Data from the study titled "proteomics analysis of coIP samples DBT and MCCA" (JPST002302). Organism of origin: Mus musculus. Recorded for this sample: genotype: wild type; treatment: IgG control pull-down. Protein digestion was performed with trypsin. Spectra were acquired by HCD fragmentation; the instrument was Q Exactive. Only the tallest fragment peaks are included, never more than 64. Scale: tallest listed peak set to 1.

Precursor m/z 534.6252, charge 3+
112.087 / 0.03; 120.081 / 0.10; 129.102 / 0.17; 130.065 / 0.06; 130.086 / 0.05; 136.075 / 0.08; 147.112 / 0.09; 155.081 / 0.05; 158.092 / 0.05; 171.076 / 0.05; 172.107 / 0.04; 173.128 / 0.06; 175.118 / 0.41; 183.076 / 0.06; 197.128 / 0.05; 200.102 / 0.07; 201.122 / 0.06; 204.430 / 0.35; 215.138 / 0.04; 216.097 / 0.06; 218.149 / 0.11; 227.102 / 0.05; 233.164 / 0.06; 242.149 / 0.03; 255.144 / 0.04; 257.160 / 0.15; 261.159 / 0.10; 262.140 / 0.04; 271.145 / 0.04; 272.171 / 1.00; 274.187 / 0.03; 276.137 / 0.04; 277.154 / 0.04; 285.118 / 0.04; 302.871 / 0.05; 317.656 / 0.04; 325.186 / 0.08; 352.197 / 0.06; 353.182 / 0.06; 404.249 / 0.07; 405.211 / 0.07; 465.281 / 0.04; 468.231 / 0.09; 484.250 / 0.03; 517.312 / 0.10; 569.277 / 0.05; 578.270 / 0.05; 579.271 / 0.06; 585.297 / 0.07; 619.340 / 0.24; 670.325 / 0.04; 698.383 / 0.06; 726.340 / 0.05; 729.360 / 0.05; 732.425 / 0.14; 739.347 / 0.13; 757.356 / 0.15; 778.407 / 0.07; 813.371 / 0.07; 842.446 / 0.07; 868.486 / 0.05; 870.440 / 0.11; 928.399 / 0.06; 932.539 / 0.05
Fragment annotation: 112.087 (imm R-NH3), 129.102 (y1-H2O), 130.086 (y1-NH3), 147.112 (y1), 201.122 (y2-NH3), 218.149 (y2), 276.137 (b5-H2O(2+)), 404.249 (y4), 468.231 (b4), 569.277 (b5), 619.340 (y6), 670.325 (b6), 729.360 (a7), 732.425 (y7), 739.347 (b7-H2O), 757.356 (b7), 842.446 (a8), 870.440 (b8), 932.539 (y9)
Rank 1: (+26.02)-RGNNTTSLLSQSVAK
Confidence: tentative